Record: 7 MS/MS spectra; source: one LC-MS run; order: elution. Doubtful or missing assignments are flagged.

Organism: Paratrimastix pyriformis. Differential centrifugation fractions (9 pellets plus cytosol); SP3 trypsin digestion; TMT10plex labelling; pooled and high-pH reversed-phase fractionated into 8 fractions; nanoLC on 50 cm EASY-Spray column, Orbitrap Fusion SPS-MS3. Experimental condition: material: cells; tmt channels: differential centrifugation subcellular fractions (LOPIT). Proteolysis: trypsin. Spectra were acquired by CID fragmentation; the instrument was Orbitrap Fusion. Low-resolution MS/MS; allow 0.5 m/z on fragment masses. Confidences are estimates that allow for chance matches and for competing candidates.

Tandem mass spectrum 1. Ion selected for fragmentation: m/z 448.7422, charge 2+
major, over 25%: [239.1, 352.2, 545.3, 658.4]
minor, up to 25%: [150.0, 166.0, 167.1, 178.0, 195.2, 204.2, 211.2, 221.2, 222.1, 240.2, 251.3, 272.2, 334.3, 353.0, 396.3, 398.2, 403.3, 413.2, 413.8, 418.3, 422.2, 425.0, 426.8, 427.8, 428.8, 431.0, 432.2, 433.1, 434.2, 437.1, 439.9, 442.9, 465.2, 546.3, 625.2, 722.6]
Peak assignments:
y2	272.2
y3	432.2
y4	545.3
y5	658.4
y6^2	398.2
b2	239.1
b3	352.2
b4	465.2
b2-H2O	221.2
b2-NH3	222.1
a2	211.2
parent-H2O^2	439.9
y4 iso1	546.3
Proposed peptide: THIIC[Carbamidomethyl]PR
ID confidence: almost certain, 99%

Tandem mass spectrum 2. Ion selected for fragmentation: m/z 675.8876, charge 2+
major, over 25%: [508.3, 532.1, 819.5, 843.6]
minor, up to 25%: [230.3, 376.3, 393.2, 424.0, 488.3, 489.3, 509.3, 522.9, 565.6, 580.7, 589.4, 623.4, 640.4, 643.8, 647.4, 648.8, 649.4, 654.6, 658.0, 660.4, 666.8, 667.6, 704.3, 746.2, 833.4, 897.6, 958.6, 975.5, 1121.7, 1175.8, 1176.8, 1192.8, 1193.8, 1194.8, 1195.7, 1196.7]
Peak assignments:
y1	376.3
y3	532.1
y4	647.4
y6	843.6
b1	393.2
b2	508.3
b4	704.3
b5	819.5
b7	975.5
parent-H2O^2	666.8
b2 iso1	509.3
Proposed peptide: [TMT6plex]-YDPVN[Deamidated]GVK[TMT6plex]
ID confidence: almost certain, 99%

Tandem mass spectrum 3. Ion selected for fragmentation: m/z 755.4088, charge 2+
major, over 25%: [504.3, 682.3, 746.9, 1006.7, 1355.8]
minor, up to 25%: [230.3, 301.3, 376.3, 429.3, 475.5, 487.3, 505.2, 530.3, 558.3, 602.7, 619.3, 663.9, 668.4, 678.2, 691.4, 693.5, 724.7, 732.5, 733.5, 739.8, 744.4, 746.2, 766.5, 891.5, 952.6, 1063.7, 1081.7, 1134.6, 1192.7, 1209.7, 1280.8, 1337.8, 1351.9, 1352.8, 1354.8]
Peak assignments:
y2	504.3
y3	619.3
y4	766.5
y5	952.6
y6	1081.7
y7	1209.7
b1	301.3
b2	429.3
b3	558.3
b4	744.4
b5	891.5
b6	1006.7
b7^2	682.3
y2-NH3	487.3
y6-H2O	1063.7
y7-NH3	1192.7
a3	530.3
parent-H2O^2	746.2
y2 iso1	505.2
Proposed peptide: [TMT6plex]-AQQ[Deamidated]WFDK[TMT6plex]Q
ID confidence: almost certain, 98%

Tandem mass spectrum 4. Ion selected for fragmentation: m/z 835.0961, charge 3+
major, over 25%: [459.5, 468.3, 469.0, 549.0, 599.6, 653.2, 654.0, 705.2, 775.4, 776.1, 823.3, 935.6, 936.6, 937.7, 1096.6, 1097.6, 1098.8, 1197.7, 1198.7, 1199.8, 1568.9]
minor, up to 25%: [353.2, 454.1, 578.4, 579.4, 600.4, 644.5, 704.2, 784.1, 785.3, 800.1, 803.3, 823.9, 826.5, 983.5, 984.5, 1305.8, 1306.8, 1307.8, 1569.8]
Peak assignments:
y3	578.4
y6	935.6
y6^2	468.3
y10	1305.8
y10^2	653.2
y11^2	704.2
b6	983.5
b7	1096.6
b7^2	549.0
b8	1197.7
b8^2	599.6
b10^2	705.2
y10-H2O^2	644.5
b12-H2O^2	775.4
b13-H2O^2	823.9
Proposed peptide: [TMT6plex]-MTFQDMITPDSAPLM[Oxidation]TTK[TMT6plex] picked at isotope +1
ID confidence: highly likely, 90%

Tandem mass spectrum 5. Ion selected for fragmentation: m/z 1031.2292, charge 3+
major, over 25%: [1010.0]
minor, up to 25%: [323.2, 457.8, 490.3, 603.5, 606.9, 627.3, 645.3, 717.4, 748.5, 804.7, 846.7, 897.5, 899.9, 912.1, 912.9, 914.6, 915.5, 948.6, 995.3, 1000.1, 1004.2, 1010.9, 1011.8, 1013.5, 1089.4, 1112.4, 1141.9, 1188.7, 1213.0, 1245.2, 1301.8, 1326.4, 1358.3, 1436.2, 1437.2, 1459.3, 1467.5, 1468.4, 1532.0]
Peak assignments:
y3^2	323.2
y6	914.6
y6^2	457.8
y8	1141.9
y9	1213.0
y9^2	606.9
b2	490.3
b3	603.5
b5	804.7
b8	1188.7
b17^2	1089.4
y6 iso1	915.5
Proposed peptide: [TMT6plex]-FLLNSPWTTIEAM[Oxidation]EANLPGDLK[TMT6plex]R picked at isotope +1
ID confidence: almost certain, 98%

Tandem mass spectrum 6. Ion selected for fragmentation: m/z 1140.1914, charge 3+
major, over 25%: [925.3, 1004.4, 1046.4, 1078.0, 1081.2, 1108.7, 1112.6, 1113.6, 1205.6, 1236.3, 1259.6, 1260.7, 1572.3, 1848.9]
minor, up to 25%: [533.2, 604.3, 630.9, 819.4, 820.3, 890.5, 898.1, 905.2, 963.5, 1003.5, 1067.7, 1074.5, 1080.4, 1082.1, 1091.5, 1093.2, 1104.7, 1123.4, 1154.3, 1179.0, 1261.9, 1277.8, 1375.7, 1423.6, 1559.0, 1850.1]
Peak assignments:
y4	533.2
y5	604.3
y9	1091.5
y10	1205.6
y17	1848.9
y17^2	925.3
y20^2	1080.4
y21^2	1154.3
b8	1112.6
b9	1259.6
b27^2	1559.0
y8-NH3	1003.5
y9-NH3	1074.5
b8 iso1	1113.6
b9 iso1	1260.7
y17 iso1	1850.1
Proposed peptide: [TMT6plex]-AMSDM[Oxidation]AFIFPITPASAMGENADDWATEQR
ID confidence: about even, 55%
Alternative assignments: [TMT6plex]-AM[Oxidation]SDMAFIFPITPASAMGENADDWATEQR, less likely, 30%

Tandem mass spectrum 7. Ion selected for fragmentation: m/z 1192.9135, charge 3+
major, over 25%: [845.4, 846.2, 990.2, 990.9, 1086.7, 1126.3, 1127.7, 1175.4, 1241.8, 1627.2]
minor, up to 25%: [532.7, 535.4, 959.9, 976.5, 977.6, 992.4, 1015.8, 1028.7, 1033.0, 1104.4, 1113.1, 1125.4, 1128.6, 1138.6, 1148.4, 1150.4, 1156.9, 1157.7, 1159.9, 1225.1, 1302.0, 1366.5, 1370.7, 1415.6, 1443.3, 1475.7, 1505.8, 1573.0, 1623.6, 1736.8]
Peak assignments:
y7	845.4
y10	1127.7
y11	1241.8
y12	1370.7
y26^2	1475.7
b8	1086.7
b13	1736.8
b15^2	990.9
b19^2	1225.1
b22^2 or y24-H2O^2	1366.5
y10 iso1	1128.6
Proposed peptide: [TMT6plex]-FYSTVSN[Deamidated]GVC[Carbamidomethyl]EYVNEILENPGQPSEPLFR picked at isotope +1
ID confidence: highly likely, 85%